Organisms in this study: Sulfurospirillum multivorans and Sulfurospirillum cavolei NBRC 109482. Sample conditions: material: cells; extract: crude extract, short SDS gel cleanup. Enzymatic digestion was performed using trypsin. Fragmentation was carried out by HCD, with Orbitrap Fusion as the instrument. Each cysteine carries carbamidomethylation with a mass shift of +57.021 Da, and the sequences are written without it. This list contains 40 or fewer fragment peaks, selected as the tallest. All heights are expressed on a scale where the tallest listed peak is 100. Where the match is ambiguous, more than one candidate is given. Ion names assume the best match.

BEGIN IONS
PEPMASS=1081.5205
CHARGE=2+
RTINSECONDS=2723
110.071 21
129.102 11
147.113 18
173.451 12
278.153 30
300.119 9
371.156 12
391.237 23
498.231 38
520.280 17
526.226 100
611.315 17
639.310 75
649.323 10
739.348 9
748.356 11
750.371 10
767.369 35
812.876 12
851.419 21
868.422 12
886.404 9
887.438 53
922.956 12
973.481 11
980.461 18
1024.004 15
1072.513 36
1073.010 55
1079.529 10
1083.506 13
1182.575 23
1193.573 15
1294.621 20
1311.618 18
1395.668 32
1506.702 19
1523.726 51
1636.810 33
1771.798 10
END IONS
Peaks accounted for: 147.113 y1 +K, 278.153 y2 +M, 391.237 y3 +L, 520.280 y4 +E, 649.323 y5 +E, 750.371 y6 +T, 851.419 y7 +T, 980.461 y8 +E, 1079.529 y9 +V, 1193.573 y10 +N, 1294.621 y11 +T, 1395.668 y12 +T, 1523.726 y13 +Q, 1636.810 y14 +I, 887.438 y15++ +H, 922.956 y16++ +A, 973.481 y17++ +T, 1024.004 y18++ +T, 526.226 b5, 639.310 b6 +I, 767.369 b7 +Q, 868.422 b8 +T, 1083.506 b10 +TN, 1182.575 b11 +V, 1311.618 b12 +E, 1771.798 b16, 886.404 b16++, 129.102 y1-H2O, 1506.702 y13-NH3, 300.119 b3-H2O, 371.156 b4-H2O, 748.356 b14-H2O++, 812.876 b15-H2O++, 498.231 a5, 611.315 a6, 1072.513 precursor-H2O++, 1073.010 precursor-NH3++, 110.071 imm. H
Best match: DTTAHIQTTNVETTEELMK
Posterior probability: 99%
Molecular formula: C89H148N24O36S
Calculated monoisotopic mass: 2161.0209 Da
Explained intensity: 98%
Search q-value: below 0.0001
Source protein: Elongation factor Ts (tsf, A0AA86DXB7)